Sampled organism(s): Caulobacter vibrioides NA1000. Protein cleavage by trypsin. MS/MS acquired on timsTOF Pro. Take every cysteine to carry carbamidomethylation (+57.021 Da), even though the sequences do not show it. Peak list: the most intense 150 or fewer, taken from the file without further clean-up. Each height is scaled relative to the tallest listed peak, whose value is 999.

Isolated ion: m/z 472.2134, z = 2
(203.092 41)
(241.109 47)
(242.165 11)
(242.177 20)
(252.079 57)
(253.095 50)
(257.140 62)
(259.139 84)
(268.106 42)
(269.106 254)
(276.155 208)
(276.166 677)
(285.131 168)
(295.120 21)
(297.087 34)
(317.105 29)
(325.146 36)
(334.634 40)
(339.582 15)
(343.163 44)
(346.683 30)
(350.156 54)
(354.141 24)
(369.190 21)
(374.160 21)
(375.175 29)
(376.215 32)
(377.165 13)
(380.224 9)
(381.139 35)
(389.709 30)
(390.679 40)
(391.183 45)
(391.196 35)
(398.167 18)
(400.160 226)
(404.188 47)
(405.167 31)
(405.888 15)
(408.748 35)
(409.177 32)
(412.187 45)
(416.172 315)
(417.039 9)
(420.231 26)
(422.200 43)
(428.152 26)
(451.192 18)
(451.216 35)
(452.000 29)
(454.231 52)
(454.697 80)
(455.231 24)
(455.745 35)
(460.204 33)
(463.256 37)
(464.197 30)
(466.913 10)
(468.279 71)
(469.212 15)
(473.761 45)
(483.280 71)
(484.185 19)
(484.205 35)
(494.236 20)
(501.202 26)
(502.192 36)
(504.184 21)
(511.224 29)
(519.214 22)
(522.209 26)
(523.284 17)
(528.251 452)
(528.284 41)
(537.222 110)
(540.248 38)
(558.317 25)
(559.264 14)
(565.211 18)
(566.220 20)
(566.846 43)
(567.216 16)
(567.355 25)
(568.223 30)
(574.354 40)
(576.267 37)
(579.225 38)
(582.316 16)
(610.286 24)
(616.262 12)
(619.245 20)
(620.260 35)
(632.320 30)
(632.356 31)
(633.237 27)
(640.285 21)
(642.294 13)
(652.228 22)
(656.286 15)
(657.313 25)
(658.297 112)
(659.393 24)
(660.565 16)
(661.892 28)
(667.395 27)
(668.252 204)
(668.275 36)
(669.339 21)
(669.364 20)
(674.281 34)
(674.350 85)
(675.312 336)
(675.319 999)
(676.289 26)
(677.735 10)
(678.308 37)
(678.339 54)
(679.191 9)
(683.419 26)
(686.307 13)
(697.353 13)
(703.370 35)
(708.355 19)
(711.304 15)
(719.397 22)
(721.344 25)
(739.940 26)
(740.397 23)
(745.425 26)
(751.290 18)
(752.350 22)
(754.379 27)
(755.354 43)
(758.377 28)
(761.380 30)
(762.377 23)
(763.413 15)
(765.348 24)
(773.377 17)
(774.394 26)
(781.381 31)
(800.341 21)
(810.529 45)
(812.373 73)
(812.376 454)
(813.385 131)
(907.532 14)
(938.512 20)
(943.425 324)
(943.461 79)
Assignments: 675.319 is y5, 276.166 is y2, 812.376 is y6, 528.251 is y4, 416.172 is b3, 269.106 is b2, 400.160 is int. FHD, 668.252 is b5, 813.385 is y6 isotope, 658.297 is y5-17, 537.222 is int. HFHD, 259.139 is y2-17, 253.095 is int. HD, 241.109 is a2, 334.634 is b5^2, 391.196 is y3, 511.224 is y4-17, 657.313 is y5-18, 354.141 is int. HDT, 398.167 is b3-18, 751.290 is b6-18
Peptide: MHFHDTR (very high)
PTMs: none
Molecular formula: C40H58N14O11S
Error: -0.8 ppm
Share of listed intensity explained: 47%
Cleavages seen: 5 of 6
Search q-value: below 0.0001
Protein match: Hydroxymethylglutaryl-CoA lyase (CCNA_00500, A0A0H3C5J6)
Position in protein: 205-211
Measured neutral mass: 942.412 Da